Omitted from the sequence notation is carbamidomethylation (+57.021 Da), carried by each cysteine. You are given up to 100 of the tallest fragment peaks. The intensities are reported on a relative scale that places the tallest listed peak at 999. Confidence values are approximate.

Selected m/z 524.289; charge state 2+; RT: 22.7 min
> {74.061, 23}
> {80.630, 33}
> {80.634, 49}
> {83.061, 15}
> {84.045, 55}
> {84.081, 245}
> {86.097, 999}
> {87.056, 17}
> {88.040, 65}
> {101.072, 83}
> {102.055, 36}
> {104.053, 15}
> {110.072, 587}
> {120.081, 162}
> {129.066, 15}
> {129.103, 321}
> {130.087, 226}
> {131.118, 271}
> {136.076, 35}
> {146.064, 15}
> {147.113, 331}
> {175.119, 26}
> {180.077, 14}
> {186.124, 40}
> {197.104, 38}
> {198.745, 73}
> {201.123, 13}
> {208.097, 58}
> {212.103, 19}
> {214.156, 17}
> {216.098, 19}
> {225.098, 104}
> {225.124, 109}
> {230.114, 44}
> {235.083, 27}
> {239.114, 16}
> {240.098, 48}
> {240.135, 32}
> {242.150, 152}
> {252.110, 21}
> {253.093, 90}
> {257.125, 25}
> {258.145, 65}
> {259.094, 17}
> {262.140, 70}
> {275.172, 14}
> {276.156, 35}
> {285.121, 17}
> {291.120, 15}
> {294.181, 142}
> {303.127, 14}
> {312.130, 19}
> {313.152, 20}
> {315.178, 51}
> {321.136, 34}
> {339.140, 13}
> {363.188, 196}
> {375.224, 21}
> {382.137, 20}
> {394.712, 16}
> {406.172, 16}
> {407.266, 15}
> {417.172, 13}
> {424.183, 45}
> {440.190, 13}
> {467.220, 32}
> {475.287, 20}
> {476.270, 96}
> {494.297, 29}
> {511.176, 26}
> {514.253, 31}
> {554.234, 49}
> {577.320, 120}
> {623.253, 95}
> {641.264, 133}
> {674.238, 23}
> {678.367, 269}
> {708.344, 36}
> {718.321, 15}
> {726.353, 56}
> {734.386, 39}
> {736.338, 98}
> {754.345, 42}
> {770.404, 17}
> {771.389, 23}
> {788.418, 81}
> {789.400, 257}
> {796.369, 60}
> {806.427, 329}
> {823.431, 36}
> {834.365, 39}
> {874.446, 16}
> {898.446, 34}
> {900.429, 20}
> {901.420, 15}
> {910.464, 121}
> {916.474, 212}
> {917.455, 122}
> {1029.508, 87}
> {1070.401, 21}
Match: LQQTTLSEK 0.99
Calculated mass: 1046.5608 Da
Intensity explained: 55%
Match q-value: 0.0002
Order not fixed by the main ion series: L1-Q2
Identified fragments: 147.113: y1, 276.156: y2, 363.188: y3, 476.270: y4, 577.320: y5, 678.367: y6, 806.427: y7, 242.150: b2, 129.103: y1-H2O, 130.087: y1-NH3, 258.145: y2-H2O, 788.418: y7-H2O, 789.400: y7-NH3, 394.712: y7-H2O^2, 916.474: y8-H2O, 917.455: y8-NH3, 225.124: b2-NH3, 214.156: a2, 201.123: LS internal, 212.103: QT-H2O internal, 230.114: QT internal, 257.125: QQ internal, 74.061: immonium T, 84.045: immonium E-H2O, 84.081: immonium K-NH3, 86.097: immonium L/I, 101.072: immonium Q, 102.055: immonium E
Looks chimeric with: HSNTNSLFK [z=2] - 225.098: b2, 294.181: y2, 339.140: b3, 407.266: y3, 440.190: b4, 494.297: y4, 554.234: b5, 641.264: b6, 754.345: b7, 823.431: y7, 901.420: b8, 910.464: y8

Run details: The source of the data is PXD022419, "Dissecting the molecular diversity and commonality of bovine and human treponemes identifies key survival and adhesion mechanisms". Sample details: organism: Treponema phagedenis; material: cell pellet. The enzyme used for digestion was trypsin. MS used: Q Exactive.